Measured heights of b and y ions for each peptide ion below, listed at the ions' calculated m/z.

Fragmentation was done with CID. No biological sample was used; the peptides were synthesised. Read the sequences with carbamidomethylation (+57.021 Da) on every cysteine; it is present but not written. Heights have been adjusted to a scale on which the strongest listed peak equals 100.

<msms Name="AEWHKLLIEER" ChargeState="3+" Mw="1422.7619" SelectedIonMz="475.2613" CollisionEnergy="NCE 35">
<mzs>175.119 201.087 217.106 273.648 304.162 326.664 330.190 383.206 386.732 433.204 439.748 450.779 496.290 519.309 524.225 546.288 560.811 612.348 625.332 652.320 659.372 676.870 765.404 772.456 878.488 900.551 991.572 1037.610</mzs>
<intensities>6 12 1 3 6 1 3 12 4 26 36 10 14 34 3 39 4 100 9 4 14 5 6 6 4 4 1 1</intensities>
<annotation>"y1" "b2" "y3++" "y4++" "y2" "b5++" "y5++" "b6++" "y6++" "y3" "b7++" "y7++" "b8++" "y8++" "b4" "y4" "b9++" "y9++" "b10++" "b5" "y5" "y10++" "b6" "y6" "b7" "y7" "b8" "y8"</annotation>
</msms>

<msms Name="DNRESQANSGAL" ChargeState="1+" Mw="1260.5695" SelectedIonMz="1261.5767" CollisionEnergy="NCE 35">
<mzs>386.178 515.221 532.273 602.253 730.311 747.363 801.349 876.406 915.391 1002.424 1032.507 1059.445 1130.482 1146.550</mzs>
<intensities>1 1 1 1 1 1 1 1 1 1 2 1 3 100</intensities>
<annotation>"b3" "b4" "y6" "b5" "b6" "y8" "b7" "y9" "b8" "b9" "y10" "b10" "b11" "y11"</annotation>
</msms>

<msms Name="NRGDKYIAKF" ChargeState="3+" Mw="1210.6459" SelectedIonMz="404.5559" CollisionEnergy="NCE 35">
<mzs>136.079 166.086 183.113 222.104 239.655 271.151 286.151 294.181 321.186 328.173 365.218 367.683 385.234 424.225 443.200 459.743 471.258 478.302 523.791 549.309 571.295 641.366 734.358 769.461 847.442 884.488 918.479</mzs>
<intensities>14 34 1 1 3 9 4 14 69 2 72 84 28 18 58 12 2 82 100 1 83 36 3 1 6 1 8</intensities>
<annotation>"b2++" "y1" "y3++" "b4++" "y4++" "b2" "b5++" "y2" "y5++" "b3" "y3" "b6++" "y6++" "b7++" "b4" "b8++" "y8++" "y4" "b9++" "y9++" "b5" "y5" "b6" "y6" "b7" "y7" "b8"</annotation>
</msms>

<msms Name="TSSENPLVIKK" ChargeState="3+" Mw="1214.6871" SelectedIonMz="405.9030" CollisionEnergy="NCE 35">
<mzs>138.108 147.113 189.087 194.650 244.184 275.208 276.119 349.252 388.292 470.795 487.360 514.311 519.205 535.298 557.827 600.444 616.257 697.497 729.341 811.540 828.410 940.583 941.494</mzs>
<intensities>1 1 13 1 1 1 1 5 11 4 16 100 8 2 20 1 5 2 1 1 1 1 1</intensities>
<annotation>"y2++" "y1" "b2" "y3++" "y4++" "y2" "b3" "y6++" "y3" "y8++" "y4" "y9++" "b5" "b10++" "y10++" "y5" "b6" "y6" "b7" "y7" "b8" "y8" "b9"</annotation>
</msms>

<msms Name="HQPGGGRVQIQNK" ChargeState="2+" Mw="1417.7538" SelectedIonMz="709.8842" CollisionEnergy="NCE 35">
<mzs>261.156 266.125 363.178 389.214 395.209 420.199 471.778 477.220 500.288 502.298 515.781 528.799 534.242 577.325 579.810 630.357 636.831 641.355 690.343 729.425 789.411 885.526 917.470 942.548 999.569 1030.554 1056.591 1153.644 1158.613 1272.656 1281.702</mzs>
<intensities>1 22 1 1 1 1 1 1 1 2 2 2 1 8 5 2 12 14 3 2 1 1 2 1 1 4 1 100 3 1 1</intensities>
<annotation>"y2" "b2" "b3" "y3" "b8++" "b4" "y8++" "b5" "y9++" "y4" "b10++" "y10++" "b6" "y11++" "b11++" "y5" "b12++" "y12++" "b7" "y6" "b8" "y7" "b9" "y8" "y9" "b10" "y10" "y11" "b11" "b12" "y12"</annotation>
</msms>

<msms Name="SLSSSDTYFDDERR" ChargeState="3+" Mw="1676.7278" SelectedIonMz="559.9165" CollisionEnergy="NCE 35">
<mzs>166.114 175.119 201.123 230.635 288.148 288.155 331.220 375.187 419.196 462.219 500.728 551.252 575.290 577.246 608.765 652.281 678.294 695.797 739.313 752.315 795.855 837.385 841.357 988.426 1000.448 1347.522</mzs>
<intensities>1 1 6 1 1 1 1 1 1 1 1 3 1 1 2 3 1 8 100 1 1 1 1 1 1 1</intensities>
<annotation>"y2++" "y1" "b2" "y3++" "y4++" "b3" "y2" "b4" "y6++" "b5" "y7++" "y8++" "y4" "b6" "y9++" "y10++" "b7" "y11++" "y12++" "b13++" "y13++" "y6" "b8" "b9" "y7" "b12"</annotation>
</msms>

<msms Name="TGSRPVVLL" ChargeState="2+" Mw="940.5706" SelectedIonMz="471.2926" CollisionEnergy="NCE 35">
<mzs>159.076 245.186 246.108 299.669 344.254 348.742 349.203 392.258 402.210 405.745 420.769 443.323 499.262 540.376 598.331 696.477 697.399 783.509 810.483 840.530</mzs>
<intensities>1 16 2 1 2 1 3 11 2 100 1 1 1 1 4 1 36 1 21 1</intensities>
<annotation>"b2" "y2" "b3" "b6++" "y3" "y6++" "b7++" "y7++" "b4" "b8++" "y8++" "y4" "b5" "y5" "b6" "y6" "b7" "y7" "b8" "y8"</annotation>
</msms>

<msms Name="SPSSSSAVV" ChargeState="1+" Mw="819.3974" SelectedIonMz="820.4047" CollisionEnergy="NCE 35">
<mzs>272.124 288.192 359.156 375.224 446.188 462.256 533.220 549.288 604.257 636.320 703.326 733.373</mzs>
<intensities>1 1 2 1 3 2 5 1 27 1 100 1</intensities>
<annotation>"b3" "y3" "b4" "y4" "b5" "y5" "b6" "y6" "b7" "y7" "b8" "y8"</annotation>
</msms>

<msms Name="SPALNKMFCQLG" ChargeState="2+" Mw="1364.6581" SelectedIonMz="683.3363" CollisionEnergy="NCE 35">
<mzs>189.123 256.129 306.179 317.182 369.213 442.212 445.234 477.213 483.256 499.233 525.249 555.775 589.278 591.294 611.351 624.281 645.820 742.392 755.321 883.416 889.460 997.459 1049.491 1110.543 1177.549 1181.581 1278.633</mzs>
<intensities>1 6 2 3 11 15 95 13 18 5 11 12 40 28 18 10 100 10 7 8 22 14 14 2 8 2 1</intensities>
<annotation>"y2" "b3" "b6++" "y3" "b4" "y7++" "b8++" "y4" "b5" "y8++" "b9++" "y9++" "b10++" "y10++" "b6" "y5" "b11++" "b7" "y6" "y7" "b8" "y8" "b9" "y9" "b10" "y10" "y11"</annotation>
</msms>

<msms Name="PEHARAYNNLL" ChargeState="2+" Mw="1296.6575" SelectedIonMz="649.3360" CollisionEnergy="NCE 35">
<mzs>227.103 245.186 296.154 331.672 359.229 364.162 413.204 435.199 467.759 473.272 527.247 536.288 583.789 591.300 600.810 636.335 662.337 707.372 825.400 863.473 934.510 939.443 1053.486 1071.569 1166.570 1200.612</mzs>
<intensities>1 1 1 1 1 2 1 1 1 2 39 20 100 4 3 1 3 1 8 4 5 5 3 4 1 1</intensities>
<annotation>"b2" "y2" "b5++" "b6++" "y3" "b3" "b7++" "b4" "y8++" "y4" "b9++" "y9++" "b10++" "b5" "y10++" "y5" "b6" "y6" "b7" "y7" "y8" "b8" "b9" "y9" "b10" "y10"</annotation>
</msms>

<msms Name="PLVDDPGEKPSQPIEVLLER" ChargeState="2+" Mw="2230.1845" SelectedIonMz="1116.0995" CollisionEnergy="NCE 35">
<mzs>417.246 425.239 524.769 530.330 540.266 568.285 592.338 629.398 632.314 637.319 640.864 680.841 694.341 704.912 737.383 758.441 769.433 797.944 823.383 846.470 851.438 871.525 903.983 951.478 961.497 964.522 968.578 1011.031 1029.044 1048.531 1067.573 1096.636 1135.563 1183.668 1263.622 1280.721 1360.674 1408.816 1473.758 1537.858 1594.880 1602.801 1691.933 1701.869 1806.960 1814.953 1921.987 1928.037</mzs>
<intensities>1 3 1 2 17 1 1 4 1 1 1 1 1 3 1 3 1 1 7 100 1 1 11 10 2 1 17 4 1 1 1 1 1 2 6 70 1 13 1 1 1 2 36 1 1 1 1 1</intensities>
<annotation>"y3" "b4" "b10++" "y4" "b5" "b11++" "y10++" "y5" "b12++" "b6" "y11++" "b13++" "b7" "y12++" "b14++" "y6" "y13++" "y14++" "b8" "y15++" "b16++" "y7" "y16++" "b9" "y17++" "b18++" "y8" "y18++" "b19++" "b10" "y19++" "y9" "b11" "y10" "b12" "y11" "b13" "y12" "b14" "y13" "y14" "b15" "y15" "b16" "y16" "b17" "y17" "b18"</annotation>
</msms>

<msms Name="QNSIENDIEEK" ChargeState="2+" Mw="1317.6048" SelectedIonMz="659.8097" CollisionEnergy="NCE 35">
<mzs>243.109 276.155 317.158 330.141 405.198 443.225 495.243 518.282 538.759 572.267 595.780 633.309 686.310 747.352 876.395 914.421 989.479 1043.464 1076.511 1172.507 1190.554</mzs>
<intensities>8 13 1 5 31 8 5 26 3 7 1 40 2 58 100 15 32 7 18 6 3</intensities>
<annotation>"b2" "y2" "y5++" "b3" "y3" "b4" "y8++" "y4" "y9++" "b5" "y10++" "y5" "b6" "y6" "y7" "b8" "y8" "b9" "y9" "b10" "y10"</annotation>
</msms>

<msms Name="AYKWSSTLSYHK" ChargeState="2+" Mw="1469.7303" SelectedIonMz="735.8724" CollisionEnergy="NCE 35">
<mzs>235.108 284.172 362.177 363.203 418.219 447.235 469.243 534.267 549.282 554.775 594.290 618.822 636.314 647.351 662.820 700.354 723.346 748.399 824.394 835.431 922.463 937.478 1024.510 1108.542 1187.573 1236.637 1324.632</mzs>
<intensities>1 5 1 15 2 5 1 16 42 8 1 73 11 9 20 14 4 7 3 22 77 8 4 100 5 7 10</intensities>
<annotation>"b2" "y2" "b6++" "b3" "y7++" "y3" "b8++" "y4" "b4" "y9++" "b10++" "y10++" "b5" "y5" "b11++" "y11++" "b6" "y6" "b7" "y7" "y8" "b8" "b9" "y9" "b10" "y10" "b11"</annotation>
</msms>